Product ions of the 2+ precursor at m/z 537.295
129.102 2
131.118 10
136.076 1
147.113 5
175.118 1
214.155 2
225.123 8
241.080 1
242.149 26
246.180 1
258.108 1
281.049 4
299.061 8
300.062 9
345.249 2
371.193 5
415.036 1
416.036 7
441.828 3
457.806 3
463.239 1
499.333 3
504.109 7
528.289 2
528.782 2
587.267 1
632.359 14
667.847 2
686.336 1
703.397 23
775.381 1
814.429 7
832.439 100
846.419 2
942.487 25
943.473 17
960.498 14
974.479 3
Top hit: IQEAGTEVVK
Match probability: 0.99
Molecular formula: C46H80N12O17
Intensity explained: 78%
Cleavages seen: 7 of 9
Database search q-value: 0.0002
Protein: Malate dehydrogenase, mitochondrial (MDH2, P40926)
Residues whose order the peaks leave open: G5-E7
Annotation: {"y1-H2O+": 129.102, "y1+": 147.113, "a2+": 214.155, "b2-NH3+": 225.123, "b2+": 242.149, "y2+": 246.180, "internal-QE": 258.108, "y3+": 345.249, "b3+": 371.193, "precursor-H2O++": 528.289, "precursor-NH3++": 528.782, "y6+": 632.359, "y7+": 703.397, "y8-H2O+": 814.429, "y8+": 832.439, "y9-H2O+": 942.487, "y9-NH3+": 943.473, "y9+": 960.498}

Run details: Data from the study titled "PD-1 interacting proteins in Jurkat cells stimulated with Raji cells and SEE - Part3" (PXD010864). Sample origin: Homo sapiens. Sample conditions: strain: Jurkat T cells with Raji B cells; material: cell lysate; extract: Strep-Tactin affinity purification of PD-1 complexes. Enzyme used for proteolysis: trypsin. Spectrometer: Orbitrap Fusion Lumos. The software merged each recognised isotope cluster into one peak at charge 1.